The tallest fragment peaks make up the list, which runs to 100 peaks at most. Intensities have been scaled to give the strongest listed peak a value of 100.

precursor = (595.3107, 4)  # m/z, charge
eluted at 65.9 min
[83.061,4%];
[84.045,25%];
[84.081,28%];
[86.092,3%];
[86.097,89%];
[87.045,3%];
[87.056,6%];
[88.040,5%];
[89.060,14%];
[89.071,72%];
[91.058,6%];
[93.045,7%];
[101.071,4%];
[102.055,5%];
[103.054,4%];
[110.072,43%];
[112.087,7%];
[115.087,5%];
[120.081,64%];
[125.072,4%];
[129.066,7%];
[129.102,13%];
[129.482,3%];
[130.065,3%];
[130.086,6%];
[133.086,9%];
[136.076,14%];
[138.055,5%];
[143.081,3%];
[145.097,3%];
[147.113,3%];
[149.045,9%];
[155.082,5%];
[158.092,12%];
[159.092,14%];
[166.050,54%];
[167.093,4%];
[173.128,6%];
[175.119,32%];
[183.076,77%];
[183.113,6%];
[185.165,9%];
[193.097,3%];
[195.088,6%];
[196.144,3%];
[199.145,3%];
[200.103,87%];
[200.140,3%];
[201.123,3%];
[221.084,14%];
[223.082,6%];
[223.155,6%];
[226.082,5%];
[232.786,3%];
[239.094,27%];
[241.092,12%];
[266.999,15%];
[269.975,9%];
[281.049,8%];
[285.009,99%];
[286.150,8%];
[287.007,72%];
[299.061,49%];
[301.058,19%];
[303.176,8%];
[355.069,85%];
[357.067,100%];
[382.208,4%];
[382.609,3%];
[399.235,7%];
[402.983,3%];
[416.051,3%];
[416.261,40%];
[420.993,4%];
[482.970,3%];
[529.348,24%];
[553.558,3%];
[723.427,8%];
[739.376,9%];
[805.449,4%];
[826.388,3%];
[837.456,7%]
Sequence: AQLVDIREPNEFENGHILGAR
Confidence in the match: probable, 90%
Precursor error: -0.1 ppm | From protein: Rhodanese-like domain protein (BG04_1400, A0A0B6A6J6) | Taxon: Priestia megaterium | Measured neutral mass: 2377.214 Da
Identified fragments: {"175.119": "y1", "303.176": "y3", "416.261": "y4", "529.348": "y5", "723.427": "y7", "837.456": "y8", "200.103": "b2", "158.092": "y1-NH3", "286.150": "y3-NH3", "399.235": "y4-NH3", "183.076": "b2-NH3", "84.045": "imm(E-H2O)", "86.097": "imm(L/I)", "87.056": "imm(N)", "88.040": "imm(D)", "101.071": "imm(Q)", "102.055": "imm(E)", "110.072": "imm(H)", "112.087": "imm(R-NH3)", "120.081": "imm(F)"}

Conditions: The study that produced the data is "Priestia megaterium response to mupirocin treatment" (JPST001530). The biological source of the sample is Priestia megaterium NBRC 15308 = ATCC 14581. Recorded for this sample: strain: NBRC 15308 (ATCC 14581). Digestion: trypsin. Acquisition instrument: Q Exactive.